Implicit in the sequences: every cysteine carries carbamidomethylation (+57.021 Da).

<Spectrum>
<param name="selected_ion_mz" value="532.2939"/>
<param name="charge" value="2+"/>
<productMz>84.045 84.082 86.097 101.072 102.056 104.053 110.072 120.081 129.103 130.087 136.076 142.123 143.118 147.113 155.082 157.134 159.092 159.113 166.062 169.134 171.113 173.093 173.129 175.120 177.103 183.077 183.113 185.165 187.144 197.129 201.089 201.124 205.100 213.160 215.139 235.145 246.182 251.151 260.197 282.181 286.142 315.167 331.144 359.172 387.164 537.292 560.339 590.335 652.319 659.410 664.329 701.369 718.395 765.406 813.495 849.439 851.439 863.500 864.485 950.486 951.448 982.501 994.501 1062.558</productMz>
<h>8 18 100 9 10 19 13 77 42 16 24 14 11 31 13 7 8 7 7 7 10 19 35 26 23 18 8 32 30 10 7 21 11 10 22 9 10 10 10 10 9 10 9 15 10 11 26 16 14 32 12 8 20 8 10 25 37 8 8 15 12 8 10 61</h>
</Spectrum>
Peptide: LTMQCAVLK (0.90) or EAGFVNTVVK (0.05)
Mods: only the fixed ones
Molecular formula: C45H82N12O13S2
Monoisotopic mass: 1062.5566 Da
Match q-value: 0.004
Precursor neutral mass: 1062.573 Da
Residues the ladder does not order: C5-V7
Annotation (top candidate): 84.045 Imm-Q-NH3, 84.082 Imm-K-NH3, 86.097 Imm-L/I, 101.072 Imm-Q, 104.053 Imm-M, 129.103 y1-H2O, 130.087 y1-NH3, 147.113 y1, 187.144 a2, 197.129 b2-H2O, 215.139 b2, 260.197 y2, 331.144 internal CAV, 590.335 y5, 701.369 y6-NH3, 718.395 y6, 849.439 y7, 950.486 y8

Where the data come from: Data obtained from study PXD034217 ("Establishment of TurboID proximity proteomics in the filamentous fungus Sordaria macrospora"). The sample originates from Sordaria macrospora. Experimental condition: material: mycelium; medium: Sordaria Westergaard's medium with 50 nM biotin and 40 mg/L arginine; time: 4 days growth; treatment: biotin boost 10 µM, 30 min; extract: biotin affinity purification (Strep-Tactin). The peptides come from proteins digested with trypsin. Spectra from Q Exactive HF. These are deconvoluted peaks, so an ion of higher charge, the precursor included, can appear at its 1+ m/z.